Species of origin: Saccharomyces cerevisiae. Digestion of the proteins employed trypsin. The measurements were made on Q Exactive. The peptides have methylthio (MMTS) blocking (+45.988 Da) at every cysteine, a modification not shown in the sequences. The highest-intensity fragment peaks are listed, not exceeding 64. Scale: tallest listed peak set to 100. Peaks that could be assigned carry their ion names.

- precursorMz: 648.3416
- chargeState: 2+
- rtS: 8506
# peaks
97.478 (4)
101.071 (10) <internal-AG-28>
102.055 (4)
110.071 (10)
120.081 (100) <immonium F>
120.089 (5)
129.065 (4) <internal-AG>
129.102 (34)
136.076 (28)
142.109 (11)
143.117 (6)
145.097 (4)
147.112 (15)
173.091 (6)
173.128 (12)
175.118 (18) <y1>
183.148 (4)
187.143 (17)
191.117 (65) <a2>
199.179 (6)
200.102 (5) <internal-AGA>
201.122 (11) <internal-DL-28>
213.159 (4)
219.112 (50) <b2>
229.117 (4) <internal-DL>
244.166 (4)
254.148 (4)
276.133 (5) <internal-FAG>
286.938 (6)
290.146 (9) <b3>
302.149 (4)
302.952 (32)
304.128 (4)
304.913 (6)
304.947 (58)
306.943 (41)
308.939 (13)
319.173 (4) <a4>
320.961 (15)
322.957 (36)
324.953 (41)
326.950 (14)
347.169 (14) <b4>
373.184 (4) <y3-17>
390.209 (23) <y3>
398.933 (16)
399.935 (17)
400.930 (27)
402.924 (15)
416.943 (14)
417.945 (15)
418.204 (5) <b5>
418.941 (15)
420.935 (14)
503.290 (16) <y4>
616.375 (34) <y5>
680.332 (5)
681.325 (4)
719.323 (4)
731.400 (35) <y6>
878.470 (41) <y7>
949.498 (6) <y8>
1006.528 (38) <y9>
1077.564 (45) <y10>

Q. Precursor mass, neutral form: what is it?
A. 1294.669 Da, which is the difference m/z − 1.00728 multiplied by 2.

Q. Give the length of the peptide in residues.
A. 12 residues.

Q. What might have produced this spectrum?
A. AFAGAFDLLTNR
ID confidence: 0.99

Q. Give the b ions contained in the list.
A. b2, b3, b4 and b5.